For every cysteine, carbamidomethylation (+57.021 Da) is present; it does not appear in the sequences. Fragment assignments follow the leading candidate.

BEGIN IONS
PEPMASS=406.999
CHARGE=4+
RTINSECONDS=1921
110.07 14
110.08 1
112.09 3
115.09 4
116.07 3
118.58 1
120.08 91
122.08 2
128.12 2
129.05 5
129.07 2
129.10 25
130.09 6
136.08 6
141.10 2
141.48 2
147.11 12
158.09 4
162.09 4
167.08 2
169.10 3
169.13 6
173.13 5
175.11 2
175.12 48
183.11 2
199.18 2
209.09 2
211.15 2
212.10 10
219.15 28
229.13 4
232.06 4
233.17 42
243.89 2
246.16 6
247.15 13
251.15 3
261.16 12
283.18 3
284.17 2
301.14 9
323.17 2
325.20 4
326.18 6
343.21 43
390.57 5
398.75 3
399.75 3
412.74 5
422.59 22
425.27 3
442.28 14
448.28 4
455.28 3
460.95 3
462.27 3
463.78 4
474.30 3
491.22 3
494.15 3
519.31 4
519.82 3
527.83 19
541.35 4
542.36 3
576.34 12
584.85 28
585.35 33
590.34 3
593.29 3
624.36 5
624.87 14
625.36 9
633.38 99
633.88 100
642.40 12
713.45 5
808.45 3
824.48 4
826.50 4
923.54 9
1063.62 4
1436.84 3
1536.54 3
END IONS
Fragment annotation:
175.12,y1
246.16,y2
343.21,y3
442.28,y4
541.35,y5
642.40,y6
399.75,y7++
463.78,y8++
527.83,y9++
584.85,y10++
633.38,y11++
422.59,y11+++
247.15,b2
158.09,y1-NH3
325.20,y3-H2O
326.18,y3-NH3
576.34,y10-NH3++
624.87,y11-NH3++
219.15,a2
141.10,internal-PA-CO
169.10,internal-PA
211.15,internal-LP
212.10,internal-PN
233.17,internal-FL-CO
261.16,internal-FL
624.36,internal-PNKQR
112.09,R-NH3 immonium
120.08,F immonium
585.35,y10++ isotope
633.88,y11++ isotope
Sequences that fit:
#1 VFLPNKQRTVVPAR [secure]
Molecular formula: C74H125N23O18
Monoisotopic mass: 1623.9573 Da
Share of listed intensity explained: 74%
Bonds covered: 12 of 13
From protein: Serine/threonine-protein kinase B-raf (BRAF, P15056)
Protein's organism: Homo sapiens
Measured neutral mass: 1623.967 Da
Order taken from the database: V1-F2

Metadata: The analysed material came from Homo sapiens. Cleavage enzyme: trypsin. The technique used to fragment the peptides was HCD.